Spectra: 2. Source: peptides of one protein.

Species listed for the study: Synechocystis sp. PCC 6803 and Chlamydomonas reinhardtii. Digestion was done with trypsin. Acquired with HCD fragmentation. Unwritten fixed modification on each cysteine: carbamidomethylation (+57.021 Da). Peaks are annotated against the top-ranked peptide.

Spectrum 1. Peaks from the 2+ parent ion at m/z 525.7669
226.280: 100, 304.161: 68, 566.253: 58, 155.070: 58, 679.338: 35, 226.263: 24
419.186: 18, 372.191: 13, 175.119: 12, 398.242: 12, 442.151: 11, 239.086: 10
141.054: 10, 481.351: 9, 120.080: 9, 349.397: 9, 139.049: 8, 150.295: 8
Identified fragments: imm. F 120.080; y1 175.119; y2 304.161; b3 372.191; y3 419.186; y4 566.253; y5 679.338
Potential peptides:
1) (pyro)-QFLLFDER [0.99]

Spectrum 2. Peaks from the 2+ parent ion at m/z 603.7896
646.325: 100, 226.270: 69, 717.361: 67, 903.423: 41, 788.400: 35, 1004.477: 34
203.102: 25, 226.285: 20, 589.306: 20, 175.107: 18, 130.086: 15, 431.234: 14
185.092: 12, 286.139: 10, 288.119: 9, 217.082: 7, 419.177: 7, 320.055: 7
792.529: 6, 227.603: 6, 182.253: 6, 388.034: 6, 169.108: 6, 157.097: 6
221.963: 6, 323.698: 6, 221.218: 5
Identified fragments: a2 175.107; b2-H2O 185.092; b2 203.102; int. TD 217.082; b3-H2O 286.139; int. TDA 288.119; b4 419.177; y5 431.234; y7 589.306; y8 646.325; y9 717.361; y10 788.400; y11 903.423; y12 1004.477
Potential peptides:
1) TTTDAAGGTAAGGR [0.99]

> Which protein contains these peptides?
Coenzyme Q-binding protein COQ10 START domain-containing protein (CHLRE_09g400627v5, A0A2K3DEZ2, Chlamydomonas reinhardtii).

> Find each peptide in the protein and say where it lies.
QFLLFDER (276-283), TTTDAAGGTAAGGR (369-382).

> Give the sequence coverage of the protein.
Covered residues: 22/414 (5%).